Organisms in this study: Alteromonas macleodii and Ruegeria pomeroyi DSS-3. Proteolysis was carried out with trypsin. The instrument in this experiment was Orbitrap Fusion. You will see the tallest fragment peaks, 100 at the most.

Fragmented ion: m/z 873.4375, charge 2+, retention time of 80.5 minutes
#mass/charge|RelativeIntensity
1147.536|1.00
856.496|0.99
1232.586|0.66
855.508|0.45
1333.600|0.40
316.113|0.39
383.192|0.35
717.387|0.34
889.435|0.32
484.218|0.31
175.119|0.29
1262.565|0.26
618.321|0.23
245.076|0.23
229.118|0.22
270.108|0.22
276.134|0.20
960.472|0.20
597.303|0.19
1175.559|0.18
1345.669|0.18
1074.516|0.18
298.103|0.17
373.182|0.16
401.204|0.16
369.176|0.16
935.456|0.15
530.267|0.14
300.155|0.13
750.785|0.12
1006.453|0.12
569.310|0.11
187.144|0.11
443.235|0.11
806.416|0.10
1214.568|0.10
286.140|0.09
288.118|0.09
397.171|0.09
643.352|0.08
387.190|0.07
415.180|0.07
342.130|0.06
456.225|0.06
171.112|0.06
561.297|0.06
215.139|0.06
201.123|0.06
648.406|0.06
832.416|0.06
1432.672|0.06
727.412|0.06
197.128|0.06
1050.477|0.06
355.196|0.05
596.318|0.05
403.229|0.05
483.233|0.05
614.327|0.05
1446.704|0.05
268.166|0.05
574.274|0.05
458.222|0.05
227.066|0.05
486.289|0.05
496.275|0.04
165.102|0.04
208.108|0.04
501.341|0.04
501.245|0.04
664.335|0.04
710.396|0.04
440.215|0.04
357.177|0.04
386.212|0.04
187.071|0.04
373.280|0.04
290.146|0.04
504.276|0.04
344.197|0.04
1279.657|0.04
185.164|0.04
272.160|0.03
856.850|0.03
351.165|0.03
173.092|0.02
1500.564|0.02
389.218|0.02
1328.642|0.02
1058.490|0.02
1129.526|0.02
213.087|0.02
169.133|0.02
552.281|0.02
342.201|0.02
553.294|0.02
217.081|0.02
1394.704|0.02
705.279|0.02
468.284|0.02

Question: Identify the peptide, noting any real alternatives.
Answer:
  LDATLGTNAGDVGGTLDR [99%]

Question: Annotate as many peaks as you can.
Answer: y1 at 175.119, a2 at 201.123, b2 at 229.118, DAT-H2O internal at 270.108, a3 at 272.160, DAT internal at 288.118, y2 at 290.146, b3 at 300.155, b4-H2O at 383.192, GTLD internal at 387.190, b4 at 401.204, y3 at 403.229, b5-H2O at 496.275, y4 at 504.276, b6-H2O at 553.294, y5 at 561.297, y6 at 618.321, y14-H2O++ at 664.335, y7 at 717.387, y8 at 832.416, y9 at 889.435, y10 at 960.472, y11 at 1074.516, y12 at 1175.559, y13-H2O at 1214.568, y13 at 1232.586, y14-NH3 at 1328.642, y14 at 1345.669, y15 at 1446.704
Looks chimeric with: EDAVADPDEYLSGPNR (2+, m/z 874.39): b2 at 245.076, b3 at 316.113, y3 at 386.212, b4 at 415.180, y4 at 443.235, y5 at 530.267, y6 at 643.352, y7 at 806.416, y8 at 935.456, y9 at 1050.477, y10 at 1147.536, y11 at 1262.565, y12 at 1333.600, y13 at 1432.672